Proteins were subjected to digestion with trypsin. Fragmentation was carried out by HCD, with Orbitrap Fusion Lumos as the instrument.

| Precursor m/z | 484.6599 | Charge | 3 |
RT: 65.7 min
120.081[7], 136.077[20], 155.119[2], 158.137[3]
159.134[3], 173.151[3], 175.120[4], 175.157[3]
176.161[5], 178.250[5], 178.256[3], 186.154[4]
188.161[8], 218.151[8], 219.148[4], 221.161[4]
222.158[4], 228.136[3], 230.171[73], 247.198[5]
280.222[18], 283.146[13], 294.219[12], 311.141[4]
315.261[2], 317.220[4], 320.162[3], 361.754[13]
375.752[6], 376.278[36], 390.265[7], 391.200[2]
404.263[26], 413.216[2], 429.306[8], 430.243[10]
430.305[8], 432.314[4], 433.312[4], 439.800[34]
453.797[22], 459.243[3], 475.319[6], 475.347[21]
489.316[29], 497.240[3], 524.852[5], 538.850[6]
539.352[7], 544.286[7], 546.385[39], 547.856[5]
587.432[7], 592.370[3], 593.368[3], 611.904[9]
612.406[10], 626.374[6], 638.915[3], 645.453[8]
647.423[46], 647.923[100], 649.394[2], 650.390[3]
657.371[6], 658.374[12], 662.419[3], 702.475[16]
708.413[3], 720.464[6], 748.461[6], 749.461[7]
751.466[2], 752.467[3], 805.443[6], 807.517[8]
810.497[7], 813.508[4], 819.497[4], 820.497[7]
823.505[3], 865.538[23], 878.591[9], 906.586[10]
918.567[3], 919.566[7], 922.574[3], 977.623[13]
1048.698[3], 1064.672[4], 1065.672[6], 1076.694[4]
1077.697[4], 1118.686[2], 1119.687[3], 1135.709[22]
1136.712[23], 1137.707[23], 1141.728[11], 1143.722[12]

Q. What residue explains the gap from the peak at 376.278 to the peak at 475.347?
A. The gap is 99.069, which matches valine (V), residue mass 99.068.

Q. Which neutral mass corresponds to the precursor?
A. With 1.00728 as the proton mass, (m/z − 1.00728) × 3 = 1450.958 Da.

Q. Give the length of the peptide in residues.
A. 7 residues.

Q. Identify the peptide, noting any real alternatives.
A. (tmt)-K(tmt)YGVAVK(tmt)
Est. probability: 0.99

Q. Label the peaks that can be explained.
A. 136.077 immonium Y, 228.136 int GVA, 230.171 tag ion, 294.219 b1++, 320.162 int YGV, 375.752 b2++, 376.278 y1, 391.200 int YGVA, 404.263 b3++, 453.797 b4++, 475.347 y2, 489.316 b5++, 538.850 b6++, 539.352 b6++ 13C, 546.385 y3, 587.432 b1, 645.453 y4, 702.475 y5, 807.517 b3, 865.538 y6, 878.591 a4, 906.586 b4, 977.623 b5, 1048.698 a6, 1076.694 b6, 1077.697 b6 13C

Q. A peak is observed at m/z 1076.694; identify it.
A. The signal at m/z 1076.694 corresponds to b6, namely the first 6 residues (KYGVAV), charge 1+.